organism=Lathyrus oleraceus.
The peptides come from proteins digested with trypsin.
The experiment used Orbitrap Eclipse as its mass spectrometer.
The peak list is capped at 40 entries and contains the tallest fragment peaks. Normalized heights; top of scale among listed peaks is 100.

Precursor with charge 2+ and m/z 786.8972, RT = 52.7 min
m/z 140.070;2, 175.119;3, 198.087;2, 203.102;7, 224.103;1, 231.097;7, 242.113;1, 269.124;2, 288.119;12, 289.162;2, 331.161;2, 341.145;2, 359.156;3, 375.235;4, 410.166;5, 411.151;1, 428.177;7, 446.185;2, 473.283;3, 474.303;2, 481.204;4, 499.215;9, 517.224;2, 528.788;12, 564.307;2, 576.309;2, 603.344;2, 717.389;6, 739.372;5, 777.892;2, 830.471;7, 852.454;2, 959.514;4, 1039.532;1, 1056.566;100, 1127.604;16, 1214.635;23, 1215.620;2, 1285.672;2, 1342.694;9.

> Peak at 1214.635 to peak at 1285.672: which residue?
A difference of 71.037 is observed; it matches alanine (A), residue mass 71.037.

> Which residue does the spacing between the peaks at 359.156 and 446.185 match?
They sit 87.029 apart, and that matches serine (S) (residue mass 87.032).

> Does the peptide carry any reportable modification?
Nope.

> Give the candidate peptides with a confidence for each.
TEGASAPELNEVTVR (secure)

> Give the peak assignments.
1056.566 = y9, 1214.635 = y11, 1127.604 = y10, 288.119 = b3, 528.788 = y9^2+, 1342.694 = y13, 499.215 = b6-H2O, 231.097 = b2, 830.471 = y7, 428.177 = b5-H2O, 203.102 = a2, 717.389 = y6, 959.514 = y8, 375.235 = y3, 359.156 = b4, 175.119 = y1, 331.161 = a4, 517.224 = b6, 474.303 = y4, 341.145 = b4-H2O, 1285.672 = y12, 446.185 = b5, 777.892 = precursor-H2O^2+, 564.307 = y10^2+, 603.344 = y5, 1039.532 = y9-NH3

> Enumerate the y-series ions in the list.
y1, y3, y4, y5, y6, y7, y8, y9, y10, y11, y12 and y13.